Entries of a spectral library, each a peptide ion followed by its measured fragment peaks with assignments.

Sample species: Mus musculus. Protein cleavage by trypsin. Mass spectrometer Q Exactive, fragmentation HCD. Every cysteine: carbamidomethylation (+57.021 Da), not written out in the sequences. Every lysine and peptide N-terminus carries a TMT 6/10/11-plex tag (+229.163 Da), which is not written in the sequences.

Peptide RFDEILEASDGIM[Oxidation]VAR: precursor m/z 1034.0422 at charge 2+
112.087	4	immonium R-NH3
158.093	5	y1-NH3
175.119	22	y1
229.130	5	y2-NH3
230.170	11	tag ion
246.156	4	y2
254.150	7	?
344.250	13	?
345.224	4	y3
369.244	3	?
371.204	4	?
386.272	9	b1
411.235	3	?
550.367	3	?
566.814	3	?
576.381	4	?
581.340	4	?
598.367	100	y6-CH4SO
631.341	10	b3-NH3
648.367	31	b3
662.366	9	y6
667.389	5	?
695.384	5	?
703.361	5	b10++
713.393	6	y7-CH4SO
732.379	3	?
760.383	5	b4-NH3
777.410	5	b4
871.462	6	y9-CH4SO
873.465	3	b5-NH3
972.530	3	?
993.036	5	?
993.533	13	?
1002.042	29	precursor-CH4SO++
1002.543	46	precursor-CH4SO++ isotope
1003.559	4	?
1132.620	6	b7
1308.705	5	?
1355.718	5	y13-CH4SO
1405.717	25	b10
Confidence in the match: near certain, 99%